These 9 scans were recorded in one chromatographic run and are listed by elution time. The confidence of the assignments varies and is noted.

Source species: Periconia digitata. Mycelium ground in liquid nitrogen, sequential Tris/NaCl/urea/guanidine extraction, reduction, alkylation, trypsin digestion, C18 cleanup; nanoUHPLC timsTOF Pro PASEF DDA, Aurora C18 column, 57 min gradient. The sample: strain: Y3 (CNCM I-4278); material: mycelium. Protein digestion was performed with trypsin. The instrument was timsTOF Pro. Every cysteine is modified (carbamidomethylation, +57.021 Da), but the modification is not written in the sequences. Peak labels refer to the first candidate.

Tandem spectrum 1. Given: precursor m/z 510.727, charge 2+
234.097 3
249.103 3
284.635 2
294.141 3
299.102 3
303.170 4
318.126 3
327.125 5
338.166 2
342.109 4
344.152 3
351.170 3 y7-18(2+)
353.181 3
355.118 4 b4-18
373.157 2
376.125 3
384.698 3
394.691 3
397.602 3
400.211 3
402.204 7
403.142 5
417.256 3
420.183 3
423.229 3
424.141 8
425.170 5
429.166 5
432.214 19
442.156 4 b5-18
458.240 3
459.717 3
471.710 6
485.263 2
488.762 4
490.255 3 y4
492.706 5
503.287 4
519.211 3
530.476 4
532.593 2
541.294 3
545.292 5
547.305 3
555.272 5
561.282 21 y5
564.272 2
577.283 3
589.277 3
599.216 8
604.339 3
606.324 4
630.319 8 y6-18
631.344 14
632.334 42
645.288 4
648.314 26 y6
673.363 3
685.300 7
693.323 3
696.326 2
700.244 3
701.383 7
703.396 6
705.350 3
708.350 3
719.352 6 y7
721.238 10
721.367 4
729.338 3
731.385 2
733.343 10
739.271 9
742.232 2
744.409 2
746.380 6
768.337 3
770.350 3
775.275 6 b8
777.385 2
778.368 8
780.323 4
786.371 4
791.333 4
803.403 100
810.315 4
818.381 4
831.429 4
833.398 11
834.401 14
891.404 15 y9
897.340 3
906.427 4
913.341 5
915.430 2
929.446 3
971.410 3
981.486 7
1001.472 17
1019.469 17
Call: EGDASAEDVK [90%]
Elemental formula: C40H65N11O20
Matched intensity: 15%
Bond coverage: 6 of 9
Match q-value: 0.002

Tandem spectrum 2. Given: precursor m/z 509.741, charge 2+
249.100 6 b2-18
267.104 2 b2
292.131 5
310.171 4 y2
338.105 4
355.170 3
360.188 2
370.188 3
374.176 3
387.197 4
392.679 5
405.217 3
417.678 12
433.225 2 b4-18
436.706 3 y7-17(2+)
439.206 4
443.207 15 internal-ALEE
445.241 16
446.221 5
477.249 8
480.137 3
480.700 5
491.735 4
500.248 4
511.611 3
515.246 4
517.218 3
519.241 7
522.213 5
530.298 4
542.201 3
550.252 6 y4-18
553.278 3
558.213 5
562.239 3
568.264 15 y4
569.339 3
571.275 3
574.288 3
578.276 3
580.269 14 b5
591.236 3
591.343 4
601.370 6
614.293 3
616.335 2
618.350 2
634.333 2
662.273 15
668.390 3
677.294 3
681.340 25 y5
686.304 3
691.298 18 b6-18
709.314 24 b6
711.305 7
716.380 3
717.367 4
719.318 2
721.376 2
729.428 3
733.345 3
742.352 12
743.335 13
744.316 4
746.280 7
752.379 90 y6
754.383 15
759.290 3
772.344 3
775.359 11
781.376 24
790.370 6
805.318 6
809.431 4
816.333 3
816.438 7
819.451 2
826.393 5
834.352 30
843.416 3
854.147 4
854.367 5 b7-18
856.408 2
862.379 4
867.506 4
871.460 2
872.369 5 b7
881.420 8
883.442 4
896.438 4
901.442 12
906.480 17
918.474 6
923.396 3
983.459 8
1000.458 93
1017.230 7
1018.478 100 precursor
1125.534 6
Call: EHALEEYK [98%]
Elemental formula: C45H67N11O16
Matched intensity: 37%
Bond coverage: 6 of 7
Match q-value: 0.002

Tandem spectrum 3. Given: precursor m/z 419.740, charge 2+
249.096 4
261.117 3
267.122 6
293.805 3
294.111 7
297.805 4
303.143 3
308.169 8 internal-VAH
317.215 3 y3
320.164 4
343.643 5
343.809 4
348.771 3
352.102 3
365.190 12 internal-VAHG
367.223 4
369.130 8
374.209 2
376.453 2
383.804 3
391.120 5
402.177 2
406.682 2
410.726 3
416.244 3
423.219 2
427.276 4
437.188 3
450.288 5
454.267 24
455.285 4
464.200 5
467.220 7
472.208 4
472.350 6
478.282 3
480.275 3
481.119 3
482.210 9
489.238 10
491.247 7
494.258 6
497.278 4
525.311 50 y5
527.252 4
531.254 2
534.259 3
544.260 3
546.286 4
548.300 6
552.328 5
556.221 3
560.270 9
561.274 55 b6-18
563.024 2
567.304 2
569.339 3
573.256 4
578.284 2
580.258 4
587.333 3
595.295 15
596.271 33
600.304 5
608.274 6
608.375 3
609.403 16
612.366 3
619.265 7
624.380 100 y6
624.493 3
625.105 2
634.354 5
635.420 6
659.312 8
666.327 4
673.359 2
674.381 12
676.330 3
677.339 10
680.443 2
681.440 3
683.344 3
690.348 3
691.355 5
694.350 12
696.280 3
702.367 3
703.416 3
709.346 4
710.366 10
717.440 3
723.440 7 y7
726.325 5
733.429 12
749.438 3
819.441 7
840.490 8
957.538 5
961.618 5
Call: DVVAHGIK [80%]

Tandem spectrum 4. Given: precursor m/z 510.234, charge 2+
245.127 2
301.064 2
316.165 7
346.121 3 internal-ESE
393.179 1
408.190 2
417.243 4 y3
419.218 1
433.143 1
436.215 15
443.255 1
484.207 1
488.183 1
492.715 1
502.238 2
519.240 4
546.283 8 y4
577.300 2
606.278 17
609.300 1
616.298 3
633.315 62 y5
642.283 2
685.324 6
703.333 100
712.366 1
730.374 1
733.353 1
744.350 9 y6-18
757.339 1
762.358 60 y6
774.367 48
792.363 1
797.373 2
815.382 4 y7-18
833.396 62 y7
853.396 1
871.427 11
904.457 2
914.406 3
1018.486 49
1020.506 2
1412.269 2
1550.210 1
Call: DAAESELER [99%]
Elemental formula: C40H66N12O19
Matched intensity: 41%
Bond coverage: 5 of 8
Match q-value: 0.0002
Probably co-isolated: FPAPSTENR, 2+, precursor 509.75. Ions: b2 245.127, b3 316.165, y5 606.278, y6 703.333, y7 774.367, y8 871.427

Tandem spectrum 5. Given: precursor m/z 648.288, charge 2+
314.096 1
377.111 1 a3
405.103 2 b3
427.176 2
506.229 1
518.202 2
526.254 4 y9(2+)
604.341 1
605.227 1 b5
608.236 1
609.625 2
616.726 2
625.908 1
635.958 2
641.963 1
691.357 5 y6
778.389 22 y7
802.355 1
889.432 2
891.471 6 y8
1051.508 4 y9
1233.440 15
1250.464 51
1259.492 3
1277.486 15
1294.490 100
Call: DECISSQETVK [99%]
Elemental formula: C51H86N14O23S
Matched intensity: 18%
Bond coverage: 4 of 10
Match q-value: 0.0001

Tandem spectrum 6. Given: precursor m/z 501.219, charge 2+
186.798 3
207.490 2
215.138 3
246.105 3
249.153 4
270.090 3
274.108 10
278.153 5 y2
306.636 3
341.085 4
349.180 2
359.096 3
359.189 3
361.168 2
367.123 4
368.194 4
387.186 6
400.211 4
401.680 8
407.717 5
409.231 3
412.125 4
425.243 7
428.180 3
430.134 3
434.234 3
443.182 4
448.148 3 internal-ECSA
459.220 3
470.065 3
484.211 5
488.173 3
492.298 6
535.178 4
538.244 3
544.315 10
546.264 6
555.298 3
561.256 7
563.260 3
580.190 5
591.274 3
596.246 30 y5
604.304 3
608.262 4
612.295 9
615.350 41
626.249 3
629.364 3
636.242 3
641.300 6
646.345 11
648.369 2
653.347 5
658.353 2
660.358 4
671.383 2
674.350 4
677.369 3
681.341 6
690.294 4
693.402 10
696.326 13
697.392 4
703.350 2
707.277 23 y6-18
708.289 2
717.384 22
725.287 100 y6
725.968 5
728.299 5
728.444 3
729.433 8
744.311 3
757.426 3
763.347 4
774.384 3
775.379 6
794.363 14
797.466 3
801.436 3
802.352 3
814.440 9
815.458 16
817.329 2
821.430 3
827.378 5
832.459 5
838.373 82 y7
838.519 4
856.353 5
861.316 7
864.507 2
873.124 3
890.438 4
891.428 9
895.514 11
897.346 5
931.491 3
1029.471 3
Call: YLECSAMK [90%]
Elemental formula: C42H68N10O14S2
Matched intensity: 33%
Bond coverage: 4 of 7
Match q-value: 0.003

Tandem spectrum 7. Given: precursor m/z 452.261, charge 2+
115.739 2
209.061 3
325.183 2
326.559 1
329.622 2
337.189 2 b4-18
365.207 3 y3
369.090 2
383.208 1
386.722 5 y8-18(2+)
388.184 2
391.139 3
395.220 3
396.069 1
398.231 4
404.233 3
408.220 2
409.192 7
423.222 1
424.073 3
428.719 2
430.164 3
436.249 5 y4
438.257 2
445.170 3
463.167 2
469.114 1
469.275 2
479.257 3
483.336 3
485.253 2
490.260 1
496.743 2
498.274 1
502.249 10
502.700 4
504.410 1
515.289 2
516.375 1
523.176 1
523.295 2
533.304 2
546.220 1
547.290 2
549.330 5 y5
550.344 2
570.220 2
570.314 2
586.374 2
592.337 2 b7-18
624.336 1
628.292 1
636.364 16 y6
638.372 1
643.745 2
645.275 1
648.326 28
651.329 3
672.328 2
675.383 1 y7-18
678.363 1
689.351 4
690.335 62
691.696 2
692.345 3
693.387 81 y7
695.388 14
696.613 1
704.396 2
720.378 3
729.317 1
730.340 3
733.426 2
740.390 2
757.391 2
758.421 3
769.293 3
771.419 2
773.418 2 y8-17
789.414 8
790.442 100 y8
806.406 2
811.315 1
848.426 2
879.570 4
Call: LPGSIAAFK [95%]
Elemental formula: C43H70N10O11
Matched intensity: 45%
Bond coverage: 6 of 8
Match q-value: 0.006

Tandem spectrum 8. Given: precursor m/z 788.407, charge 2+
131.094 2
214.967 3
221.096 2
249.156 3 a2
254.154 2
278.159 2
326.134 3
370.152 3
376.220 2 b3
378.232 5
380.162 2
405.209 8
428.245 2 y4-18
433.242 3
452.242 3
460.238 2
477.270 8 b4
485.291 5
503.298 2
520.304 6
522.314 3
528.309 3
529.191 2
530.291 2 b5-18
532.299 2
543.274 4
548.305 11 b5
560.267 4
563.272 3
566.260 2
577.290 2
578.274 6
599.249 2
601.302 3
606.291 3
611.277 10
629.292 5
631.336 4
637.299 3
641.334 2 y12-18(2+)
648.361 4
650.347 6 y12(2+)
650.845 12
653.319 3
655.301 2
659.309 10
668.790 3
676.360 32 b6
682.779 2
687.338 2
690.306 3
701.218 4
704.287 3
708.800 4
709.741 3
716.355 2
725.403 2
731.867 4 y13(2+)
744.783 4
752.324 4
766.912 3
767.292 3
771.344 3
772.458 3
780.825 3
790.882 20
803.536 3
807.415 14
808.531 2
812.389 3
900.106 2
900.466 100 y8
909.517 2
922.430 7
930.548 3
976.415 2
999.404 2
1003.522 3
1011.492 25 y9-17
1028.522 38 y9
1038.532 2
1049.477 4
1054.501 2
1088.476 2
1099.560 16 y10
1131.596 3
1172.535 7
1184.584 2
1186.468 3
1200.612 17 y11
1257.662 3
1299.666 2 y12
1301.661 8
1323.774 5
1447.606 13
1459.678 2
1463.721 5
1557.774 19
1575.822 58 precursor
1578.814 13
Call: LYVTAQPLDEEVAK [90%]
Elemental formula: C71H114N16O24
Matched intensity: 48%
Bond coverage: 6 of 13
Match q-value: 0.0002

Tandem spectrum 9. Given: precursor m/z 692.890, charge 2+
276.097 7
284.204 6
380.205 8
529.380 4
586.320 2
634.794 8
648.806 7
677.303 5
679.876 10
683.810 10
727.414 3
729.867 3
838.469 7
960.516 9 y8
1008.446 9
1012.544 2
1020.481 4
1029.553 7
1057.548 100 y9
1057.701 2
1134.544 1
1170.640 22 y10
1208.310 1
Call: TLLPPEELIFGR [90%]
Elemental formula: C65H105N15O18
Matched intensity: 55%
Bond coverage: 3 of 11
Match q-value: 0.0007